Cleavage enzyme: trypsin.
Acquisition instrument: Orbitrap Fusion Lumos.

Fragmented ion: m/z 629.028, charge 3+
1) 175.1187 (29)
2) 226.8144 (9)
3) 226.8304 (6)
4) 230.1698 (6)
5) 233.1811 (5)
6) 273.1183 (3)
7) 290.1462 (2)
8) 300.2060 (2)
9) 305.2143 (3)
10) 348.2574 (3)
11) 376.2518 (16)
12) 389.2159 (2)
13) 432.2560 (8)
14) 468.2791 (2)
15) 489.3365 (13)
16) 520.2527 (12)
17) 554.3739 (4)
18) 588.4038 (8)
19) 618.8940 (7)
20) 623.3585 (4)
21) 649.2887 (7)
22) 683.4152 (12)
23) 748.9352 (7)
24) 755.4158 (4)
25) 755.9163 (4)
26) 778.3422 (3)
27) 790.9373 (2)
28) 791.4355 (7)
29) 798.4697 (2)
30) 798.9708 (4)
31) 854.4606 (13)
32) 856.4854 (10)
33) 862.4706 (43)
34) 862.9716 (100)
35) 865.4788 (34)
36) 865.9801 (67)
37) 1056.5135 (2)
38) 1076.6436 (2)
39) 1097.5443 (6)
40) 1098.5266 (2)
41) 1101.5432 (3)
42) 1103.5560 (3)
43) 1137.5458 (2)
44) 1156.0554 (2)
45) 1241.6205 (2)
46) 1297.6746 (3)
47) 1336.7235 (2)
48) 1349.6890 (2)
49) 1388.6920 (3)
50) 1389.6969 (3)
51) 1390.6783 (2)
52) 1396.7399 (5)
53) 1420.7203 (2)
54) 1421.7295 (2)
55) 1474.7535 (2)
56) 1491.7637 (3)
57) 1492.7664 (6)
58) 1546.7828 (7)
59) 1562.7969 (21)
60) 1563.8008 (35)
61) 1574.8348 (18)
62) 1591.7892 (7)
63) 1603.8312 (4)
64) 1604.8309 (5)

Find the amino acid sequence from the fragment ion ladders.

Given a precursor m/z of 629.028 and a charge of 3+, the neutral mass equals 1884.062 Da.

The y series goes from the C-terminus, and its starting value is water plus a proton (19.018):
y1 175.1187: +156.1009 = R
y2 290.1462: +115.0275 = D
y3 389.2159: +99.0697 = V
y4 520.2527: +131.0368 = M
y6 778.3422: +258.0895 = tentatively E + E
y8 1297.6746: +519.3324 = a gap (could be K(+304.21) + S, in either order)
y9 1396.7399: +99.0653 = V
From the last y ion up to MH+: 488.33 = a gap (could be A + L/I, after taking off the terminal +304.21, in either order)

Start at 1.007 (a proton) and follow the b series from the N-terminus:
b1 376.2518: +375.2445 = A with the terminal +304.21
b2 489.3365: +113.0847 = L/I
b3 588.4038: +99.0673 = V

The steps fix [TMTpro]-ALV<519.3324><258.0895>MVDR, where a mass stands for residues that they leave open. Read L as L or I.

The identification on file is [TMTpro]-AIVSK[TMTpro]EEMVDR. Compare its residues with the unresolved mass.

519.3324: SK[TMTpro], 519.334 by calculation
258.0895: EE, 258.085 by calculation
Its calculated mass is 1884.064 Da, and the precursor gives 1884.062.

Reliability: firm, 99%
Fragment annotation: 175.12 (y1), 273.12 (y2-NH3), 290.15 (y2), 305.21 (intact tag), 348.26 (a1), 376.25 (b1), 389.22 (y3), 489.34 (b2), 520.25 (y4), 554.37 (b5++), 588.40 (b3), 618.89 (b6++), 623.36 (p-NH3+++), 683.42 (b7++), 748.94 (b8++), 755.42 (y10++), 755.92 (y10++ iso1), 778.34 (y6), 798.47 (b9++), 1297.67 (y8), 1396.74 (y9)